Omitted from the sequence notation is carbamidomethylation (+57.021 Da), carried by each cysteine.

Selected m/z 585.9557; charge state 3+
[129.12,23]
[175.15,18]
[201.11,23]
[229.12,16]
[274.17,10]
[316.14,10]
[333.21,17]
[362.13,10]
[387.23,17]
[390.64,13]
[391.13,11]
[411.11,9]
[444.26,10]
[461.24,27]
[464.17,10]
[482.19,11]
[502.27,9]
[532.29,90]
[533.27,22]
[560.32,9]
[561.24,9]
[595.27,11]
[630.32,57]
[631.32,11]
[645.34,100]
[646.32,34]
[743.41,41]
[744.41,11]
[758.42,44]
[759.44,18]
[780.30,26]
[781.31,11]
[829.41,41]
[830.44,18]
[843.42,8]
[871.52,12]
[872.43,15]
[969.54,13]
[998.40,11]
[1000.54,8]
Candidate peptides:
1. ICSYAQGM[+15.9949]ALLAQASR | confident
Modified residues: oxidation on M8
Elemental formula: C73H122N22O24S2
Precursor mass error: +0.5 ppm
Intensity explained: 61%
Bond coverage: 10 of 15
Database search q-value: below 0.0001
From protein: 6-phosphogluconate dehydrogenase, decarboxylating (Tery_1834, Q114I4)
Protein positions: 332-347
Observed mass: 1754.845 Da
Annotation: 175.15 (y(1)), 333.21 (y(3)), 461.24 (y(4)), 532.29 (y(5)), 645.34 (y(6)), 758.42 (y(7)), 829.41 (y(8)), 274.17 (b(2)), 595.27 (b(5)), 780.30 (b(7)), 464.17 (b(8)++), 998.40 (b(9)), 316.14 (y(3)-NH3), 444.26 (y(4)-NH3), 533.27 (y(5) M+1), 646.32 (y(6) M+1), 759.44 (y(7) M+1), 781.31 (b(7) M+1), 830.44 (y(8) M+1)

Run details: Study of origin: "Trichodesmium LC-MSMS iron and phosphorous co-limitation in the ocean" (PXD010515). Organism of origin: Trichodesmium erythraeum IMS101. Recorded for this sample: strain: IMS101. Peptides were produced with trypsin as the protease. Spectra from Orbitrap Fusion. Fragment m/z values are accurate only to about 0.5.